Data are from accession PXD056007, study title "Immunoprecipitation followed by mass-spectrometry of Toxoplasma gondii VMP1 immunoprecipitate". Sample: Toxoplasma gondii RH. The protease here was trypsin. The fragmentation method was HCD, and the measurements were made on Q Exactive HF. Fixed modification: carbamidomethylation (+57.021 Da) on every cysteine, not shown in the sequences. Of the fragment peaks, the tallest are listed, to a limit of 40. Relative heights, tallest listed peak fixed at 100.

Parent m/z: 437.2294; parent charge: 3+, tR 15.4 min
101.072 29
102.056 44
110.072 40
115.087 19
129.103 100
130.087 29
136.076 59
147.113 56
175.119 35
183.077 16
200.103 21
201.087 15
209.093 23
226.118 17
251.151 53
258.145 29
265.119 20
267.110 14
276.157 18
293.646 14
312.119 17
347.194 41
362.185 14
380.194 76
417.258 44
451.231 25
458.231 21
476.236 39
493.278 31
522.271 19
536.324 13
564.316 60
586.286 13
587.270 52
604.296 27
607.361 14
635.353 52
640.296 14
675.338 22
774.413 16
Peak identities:
y1: 147.113
y2: 276.157
y3: 347.194
y4: 476.236
y5: 604.296
y6: 675.338
b2: 251.151
b3: 380.194
b4: 493.278
b5: 564.316
b6: 635.353
y1-H2O: 129.103
y1-NH3: 130.087
y2-H2O: 258.145
y4-H2O: 458.231
y5-H2O: 586.286
y5-NH3: 587.270
y5-H2O++: 293.646
b3-H2O: 362.185
a5: 536.324
a6: 607.361
EA-H2O internal: 183.077
AQ internal: 200.103
EA internal: 201.087
HE internal: 267.110
HELA internal: 451.231
Q immonium: 101.072
E immonium: 102.056
H immonium: 110.072
Top candidate: LHELAAAQEAEK
Confidence in the match: firm
Mods: none; Chemical formula: C56H92N16O20; Precursor error: -0.8 ppm; Matched intensity: 78%; Bond coverage: 10 of 11; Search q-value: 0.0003; Protein: Lysophospholipase, putative (BN1205_033790, B9QG70); Protein positions: 471-482; Observed mass: 1308.666 Da